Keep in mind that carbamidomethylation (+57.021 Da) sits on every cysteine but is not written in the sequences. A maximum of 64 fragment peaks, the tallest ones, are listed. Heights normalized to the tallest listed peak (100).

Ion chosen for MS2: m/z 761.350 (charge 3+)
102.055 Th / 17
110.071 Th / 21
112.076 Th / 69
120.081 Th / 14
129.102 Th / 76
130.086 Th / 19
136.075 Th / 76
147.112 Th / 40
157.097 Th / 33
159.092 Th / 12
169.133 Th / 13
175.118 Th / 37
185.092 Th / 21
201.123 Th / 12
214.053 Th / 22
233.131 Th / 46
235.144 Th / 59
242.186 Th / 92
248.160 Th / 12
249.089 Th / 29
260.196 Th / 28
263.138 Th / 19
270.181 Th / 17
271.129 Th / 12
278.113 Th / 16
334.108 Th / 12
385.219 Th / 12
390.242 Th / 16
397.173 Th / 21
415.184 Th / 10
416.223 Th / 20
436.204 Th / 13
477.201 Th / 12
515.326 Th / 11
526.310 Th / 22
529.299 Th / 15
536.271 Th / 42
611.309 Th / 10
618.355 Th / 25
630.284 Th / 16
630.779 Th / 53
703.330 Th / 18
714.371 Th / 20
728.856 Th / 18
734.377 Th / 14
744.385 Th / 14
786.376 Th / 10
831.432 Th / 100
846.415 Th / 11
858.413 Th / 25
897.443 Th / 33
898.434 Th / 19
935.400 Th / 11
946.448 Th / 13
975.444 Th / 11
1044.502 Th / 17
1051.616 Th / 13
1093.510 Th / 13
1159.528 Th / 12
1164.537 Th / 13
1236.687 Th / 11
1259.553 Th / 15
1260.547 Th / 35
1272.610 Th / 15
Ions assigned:
147.112: y1
536.271: y4
1093.510: y9
1164.537: y10
270.181: b2
1260.547: b11
630.779: b11^2+
130.086: y1-17
129.102: a1
242.186: a2
102.055: immonium E
136.075: immonium Y
159.092: immonium W
Likeliest peptide: K[Formyl]LGEM[Oxidation]WNNTAADDKQPYEK
Confidence: 0.30
Alternative assignments: [Formyl]-KLGEM[Oxidation]WNNTAADDKQPYEK 0.05; anything else 0.65
Same sequence; the site is what is uncertain.
Observed mass: 2281.028 Da

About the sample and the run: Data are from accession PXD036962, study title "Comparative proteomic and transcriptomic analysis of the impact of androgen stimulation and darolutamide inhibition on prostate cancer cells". Derived from Homo sapiens. Androgen-sensitive VCaP prostate cancer cells were stimulated with the synthetic androgen R1881 and treated with the AR antagonist darolutamide, and profiled by label-free proteomics at two time points. The study compares protein responses with transcript responses to androgen stimulation and AR inhibition. Conditions of this sample: strain: VCaP; material: prostate cancer cell line. For digestion, trypsin was used. Fragmentation was carried out by HCD, with Q Exactive Plus as the instrument.